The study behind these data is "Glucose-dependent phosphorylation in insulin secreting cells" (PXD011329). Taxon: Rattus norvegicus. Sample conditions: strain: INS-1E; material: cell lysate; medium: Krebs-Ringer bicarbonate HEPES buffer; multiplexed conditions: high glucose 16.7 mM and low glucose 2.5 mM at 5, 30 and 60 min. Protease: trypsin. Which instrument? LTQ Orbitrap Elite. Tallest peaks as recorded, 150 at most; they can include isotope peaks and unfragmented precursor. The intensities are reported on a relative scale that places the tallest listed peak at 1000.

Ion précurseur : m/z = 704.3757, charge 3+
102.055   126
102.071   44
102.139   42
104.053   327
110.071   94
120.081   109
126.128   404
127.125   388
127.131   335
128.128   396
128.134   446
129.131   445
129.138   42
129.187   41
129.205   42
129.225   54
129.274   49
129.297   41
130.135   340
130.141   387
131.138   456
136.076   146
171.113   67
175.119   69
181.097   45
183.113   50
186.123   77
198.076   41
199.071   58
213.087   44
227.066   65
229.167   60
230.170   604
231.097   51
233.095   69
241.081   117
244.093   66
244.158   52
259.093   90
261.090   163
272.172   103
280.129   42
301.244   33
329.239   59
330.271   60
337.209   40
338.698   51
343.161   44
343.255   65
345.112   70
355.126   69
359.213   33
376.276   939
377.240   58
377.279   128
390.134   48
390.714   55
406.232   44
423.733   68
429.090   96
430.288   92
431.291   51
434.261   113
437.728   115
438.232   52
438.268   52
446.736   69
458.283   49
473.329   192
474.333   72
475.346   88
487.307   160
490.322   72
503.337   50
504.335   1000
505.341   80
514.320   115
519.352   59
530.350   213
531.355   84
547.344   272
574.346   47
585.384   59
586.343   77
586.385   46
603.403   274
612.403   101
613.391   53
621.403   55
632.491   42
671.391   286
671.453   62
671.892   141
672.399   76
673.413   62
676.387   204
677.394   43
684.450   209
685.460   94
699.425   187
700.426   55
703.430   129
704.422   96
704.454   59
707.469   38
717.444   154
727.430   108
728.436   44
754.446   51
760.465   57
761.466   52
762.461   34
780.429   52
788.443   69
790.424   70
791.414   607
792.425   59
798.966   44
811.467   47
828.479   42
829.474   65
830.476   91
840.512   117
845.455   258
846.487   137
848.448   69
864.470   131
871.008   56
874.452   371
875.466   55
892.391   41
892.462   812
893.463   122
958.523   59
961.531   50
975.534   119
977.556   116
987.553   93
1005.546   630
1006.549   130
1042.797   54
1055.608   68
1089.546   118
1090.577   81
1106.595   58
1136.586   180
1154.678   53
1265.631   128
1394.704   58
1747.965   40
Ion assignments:
y1	376.276
y2	504.335
y3	603.403
y4	717.444
y5	846.487
y6	975.534
b1	377.240
b2	434.261
b3	547.344
b4	676.387
b5	791.414
b6	892.462
b7	1005.546
b8	1136.586
b9	1265.631
y2-NH3	487.307
y2-NH3++	244.158
y5-H2O	828.479
y7-NH3	1089.546
b6-H2O	874.452
a3	519.352
a6	864.470
a7	977.556
int. GI	171.113
int. EE-CO	231.097
int. ME-CO	233.095
int. EE-H2O	241.081
int. EN	244.093
int. EE	259.093
int. ME	261.090
int. ENV	343.161
int. MEE	390.134
immonium E	102.055
immonium M	104.053
immonium F	120.081
intact tag	230.170
reporter	126.128
reporter	127.125
reporter	127.131
reporter	128.128
reporter	128.134
reporter	129.131
reporter	129.138
reporter	130.135
reporter	130.141
reporter	131.138
y1 isotope	377.279
y2 isotope	505.341
b4 isotope	677.394
b5 isotope	792.425
b6 isotope	893.463
b7 isotope	1006.549
Leading candidate: (+229.16)-FGIEDTLMEENVQK(+229.16)
P(correct): 0.99
Alternative assignments: none
Modified residues: a TMT 6/10/11-plex tag on the N-terminus and a TMT 6/10/11-plex tag on K14
Error: +1.5 ppm
Share of listed intensity explained: 64%
Source protein: Secretagogin (Scgn, Q6R556)
Residues the ladder does not order: none